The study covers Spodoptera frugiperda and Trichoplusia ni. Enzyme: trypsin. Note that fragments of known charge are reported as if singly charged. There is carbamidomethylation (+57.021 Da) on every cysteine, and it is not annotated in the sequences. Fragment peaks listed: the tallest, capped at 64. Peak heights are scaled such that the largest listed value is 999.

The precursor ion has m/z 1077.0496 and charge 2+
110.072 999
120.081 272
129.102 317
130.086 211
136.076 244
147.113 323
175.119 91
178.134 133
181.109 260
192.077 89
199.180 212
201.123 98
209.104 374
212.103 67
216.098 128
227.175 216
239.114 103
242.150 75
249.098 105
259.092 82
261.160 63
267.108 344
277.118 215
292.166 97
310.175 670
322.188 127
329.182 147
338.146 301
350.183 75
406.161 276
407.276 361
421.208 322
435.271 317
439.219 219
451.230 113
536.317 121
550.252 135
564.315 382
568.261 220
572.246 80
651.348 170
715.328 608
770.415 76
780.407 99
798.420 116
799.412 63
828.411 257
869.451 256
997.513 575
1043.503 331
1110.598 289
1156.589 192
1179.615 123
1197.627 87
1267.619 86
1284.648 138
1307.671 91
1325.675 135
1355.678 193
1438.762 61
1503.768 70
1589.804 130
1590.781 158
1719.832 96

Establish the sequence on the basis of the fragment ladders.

Charge 2+ and m/z 1077.0496 put the neutral mass of the precursor at 2152.085 Da.

y ladder as read from the C-terminus, with water plus a proton (19.018) as the base:
y1 147.113: +128.095 = K
y2 310.175: +163.062 = Y
y3 439.219: +129.044 = E
y4 568.261: +129.042 = E
y5 715.328: +147.067 = F
y6 828.411: +113.083 = L/I
y8 1043.503: +215.092 = a gap, perhaps N + T, or Q + S
y9 1156.589: +113.086 = L/I
y10 1284.648: +128.059 = Q
y11 1355.678: +71.030 = A
Remainder from the last y ion to MH+: 797.41 = a stretch that the mass alone does not identify

The b ions, taken from the N-terminus, build up from a proton (1.007):
b2 227.175: +226.168 = tentatively L/I + L/I
b4 435.271: +208.096 = a gap, perhaps A + H
b5 564.315: +129.044 = E
b6 651.348: +87.033 = S
b7 798.420: +147.072 = F
b8 869.451: +71.031 = A
b9 997.513: +128.062 = Q
b10 1110.598: +113.085 = L/I
b11 1197.627: +87.029 = S
b12 1325.675: +128.048 = Q
b13 1438.762: +113.087 = L/I

From these steps alone: [gap 226.168][gap 208.096]ESFAQLSQLFEEYK. L is written for L/I.

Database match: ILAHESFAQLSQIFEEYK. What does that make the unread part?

IL accounts for the 226.168 gap (calc. 226.168).
AH accounts for the 208.096 gap (calc. 208.096).
Peptide mass: 2152.084 Da (calculated).

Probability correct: 99%
Identified fragments: y1 = 147.11, y2 = 310.18, y3 = 439.22, y4 = 568.26, y5 = 715.33, y6 = 828.41, y8 = 1043.50, y9 = 1156.59, y10 = 1284.65, y11 = 1355.68, y13 = 1589.80, b2 = 227.18, b4 = 435.27, b5 = 564.32, b6 = 651.35, b7 = 798.42, b8 = 869.45, b9 = 997.51, b10 = 1110.60, b11 = 1197.63, b12 = 1325.68, b13 = 1438.76, y1-18 = 129.10, y1-17 = 130.09, y2-18 = 292.17, y3-18 = 421.21, y4-18 = 550.25, y10-17 = 1267.62, b7-18 = 780.41, b11-18 = 1179.62, b12-18 = 1307.67, a2 = 199.18, a4 = 407.28, a5 = 536.32, a7 = 770.42, int. AH-28 = 181.11, int. LS = 201.12, int. AH = 209.10, int. SQ = 216.10, int. HE-28 = 239.11, int. QL = 242.15, int. HE-18 = 249.10, int. EE = 259.09, int. IF = 261.16, int. HE = 267.11, int. FE = 277.12, int. LAH = 322.19, int. QLS = 329.18, int. AHE = 338.15, int. FEE = 406.16, int. LAHE = 451.23, immonium H = 110.07, immonium F = 120.08, immonium Y = 136.08